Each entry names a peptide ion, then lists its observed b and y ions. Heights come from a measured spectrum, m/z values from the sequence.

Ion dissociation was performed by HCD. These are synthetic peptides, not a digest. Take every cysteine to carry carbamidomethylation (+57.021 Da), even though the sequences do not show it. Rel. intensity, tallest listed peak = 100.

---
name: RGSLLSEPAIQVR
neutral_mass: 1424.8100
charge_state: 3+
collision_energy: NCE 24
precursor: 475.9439
msms:
- [175.12, 2, "y1+"]
- [258.17, 1, "y4++"]
- [264.17, 2, "b5++"]
- [274.19, 3, "y2+"]
- [293.69, 1, "y5++"]
- [301.16, 1, "b3+"]
- [307.68, 2, "b6++"]
- [342.21, 100, "y6++"]
- [372.21, 1, "b7++"]
- [402.25, 10, "y3+"]
- [406.73, 1, "y7++"]
- [414.25, 19, "b4+"]
- [420.73, 2, "b8++"]
- [456.25, 1, "b9++"]
- [512.79, 1, "b10++"]
- [515.33, 20, "y4+"]
- [527.33, 31, "b5+"]
- [586.37, 19, "y5+"]
- [614.36, 19, "b6+"]
- [683.42, 82, "y6+"]
- [743.40, 56, "b7+"]
- [812.46, 2, "y7+"]
- [899.49, 3, "y8+"]
- [911.49, 4, "b9+"]
- [1024.58, 1, "b10+"]

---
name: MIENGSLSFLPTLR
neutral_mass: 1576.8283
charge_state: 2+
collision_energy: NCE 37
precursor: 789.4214
msms:
- [175.12, 32, "y1+"]
- [245.13, 36, "b2+"]
- [288.20, 6, "y2+"]
- [374.17, 8, "b3+"]
- [389.25, 4, "y3+"]
- [486.30, 100, "y4+"]
- [488.22, 2, "b4+"]
- [545.24, 3, "b5+"]
- [599.39, 36, "y5+"]
- [632.27, 1, "b6+"]
- [746.46, 40, "y6+"]
- [833.49, 97, "y7+"]
- [946.57, 47, "y8+"]
- [1033.60, 29, "y9+"]
- [1090.63, 45, "y10+"]
- [1204.67, 47, "y11+"]
- [1333.71, 49, "y12+"]
- [1446.80, 3, "y13+"]

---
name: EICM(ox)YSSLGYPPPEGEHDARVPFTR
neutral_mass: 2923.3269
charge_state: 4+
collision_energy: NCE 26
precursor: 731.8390
msms:
- [175.12, 2, "y1+"]
- [243.13, 2, "b2+"]
- [423.75, 10, "y7++"]
- [504.25, 2, "y13+++"]
- [536.60, 11, "y14+++"]
- [568.95, 93, "y15+++"]
- [623.31, 2, "y16+++"]
- [642.83, 3, "y11++"]
- [713.26, 2, "b5+"]
- [755.87, 17, "y13++"]
- [800.30, 3, "b6+"]
- [804.40, 45, "y14++"]
- [846.49, 2, "y7+"]
- [852.93, 100, "y15++"]
- [887.33, 2, "b7+"]
- [917.41, 4, "b24+++"]
- [934.46, 5, "y16++"]
- [962.97, 7, "y17++"]
- [1057.43, 13, "b9+"]
- [1220.50, 3, "b10+"]

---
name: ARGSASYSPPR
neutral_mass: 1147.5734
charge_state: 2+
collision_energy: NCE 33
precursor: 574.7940
msms:
- [175.12, 39, "y1+"]
- [228.15, 28, "b2+"]
- [272.17, 5, "y2+"]
- [285.17, 4, "b3+"]
- [369.22, 41, "y3+"]
- [439.21, 11, "b9++"]
- [443.24, 4, "b5+"]
- [456.26, 20, "y4+"]
- [530.27, 5, "b6+"]
- [539.28, 11, "y10++"]
- [619.32, 18, "y5+"]
- [693.33, 20, "b7+"]
- [706.35, 26, "y6+"]
- [777.39, 16, "y7+"]
- [780.36, 94, "b8+"]
- [864.42, 17, "y8+"]
- [921.44, 100, "y9+"]
- [974.47, 16, "b10+"]